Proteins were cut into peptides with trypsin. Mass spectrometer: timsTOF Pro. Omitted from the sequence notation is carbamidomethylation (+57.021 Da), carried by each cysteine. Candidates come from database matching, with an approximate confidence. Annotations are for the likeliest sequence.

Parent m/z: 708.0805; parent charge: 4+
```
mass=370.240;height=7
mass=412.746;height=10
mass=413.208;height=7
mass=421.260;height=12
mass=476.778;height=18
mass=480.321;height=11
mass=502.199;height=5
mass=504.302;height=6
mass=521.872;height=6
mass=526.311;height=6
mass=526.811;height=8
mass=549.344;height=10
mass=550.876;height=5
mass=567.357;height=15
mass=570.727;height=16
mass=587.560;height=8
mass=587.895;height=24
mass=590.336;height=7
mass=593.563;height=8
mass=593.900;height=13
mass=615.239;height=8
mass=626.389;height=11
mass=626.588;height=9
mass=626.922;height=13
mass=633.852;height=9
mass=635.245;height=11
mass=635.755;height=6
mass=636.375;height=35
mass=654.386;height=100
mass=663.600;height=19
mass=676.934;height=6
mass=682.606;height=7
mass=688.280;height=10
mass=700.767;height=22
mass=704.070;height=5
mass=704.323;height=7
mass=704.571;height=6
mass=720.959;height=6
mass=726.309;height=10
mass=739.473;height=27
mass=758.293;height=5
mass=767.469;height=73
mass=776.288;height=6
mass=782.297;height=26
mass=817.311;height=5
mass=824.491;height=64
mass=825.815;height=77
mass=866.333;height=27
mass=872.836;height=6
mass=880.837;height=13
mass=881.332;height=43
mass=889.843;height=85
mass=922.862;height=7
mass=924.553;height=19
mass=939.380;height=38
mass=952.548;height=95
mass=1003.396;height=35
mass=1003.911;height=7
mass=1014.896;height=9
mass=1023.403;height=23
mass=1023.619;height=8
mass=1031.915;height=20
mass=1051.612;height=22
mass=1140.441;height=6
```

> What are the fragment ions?
412.746 is b8²⁺ | 413.208 is int. GQVQ | 476.778 is b9²⁺ | 480.321 is b4 | 502.199 is y8²⁺ | 521.872 is y12³⁺ | 526.311 is b10²⁺ | 526.811 is b10²⁺+i | 549.344 is b5-H2O | 550.876 is y13³⁺ | 567.357 is b5 | 570.727 is y9²⁺ | 590.336 is b11²⁺ | 593.563 is y14³⁺ | 593.900 is y14³⁺+i | 626.389 is a6 | 626.588 is y15³⁺ | 626.922 is y15³⁺+i | 633.852 is b12²⁺ | 635.245 is y10²⁺ | 636.375 is b6-H2O | 654.386 is b6 | 688.280 is y17³⁺ | 700.767 is y11²⁺ | 739.473 is a7 | 767.469 is b7 | 782.297 is y12²⁺ | 817.311 is y13-NH3²⁺ | 824.491 is b8 | 825.815 is y13²⁺ | 866.333 is y7 | 880.837 is y14-H2O²⁺ | 881.332 is y14-NH3²⁺ | 889.843 is y14²⁺ | 924.553 is a9 | 939.380 is y15²⁺ | 952.548 is b9 | 1003.396 is y8 | 1023.403 is y17-NH3²⁺ | 1023.619 is a10 | 1031.915 is y17²⁺ | 1051.612 is b10 | 1140.441 is y9

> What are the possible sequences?
IRPISSIGQVQSYMEHHCNNSTDR - 99%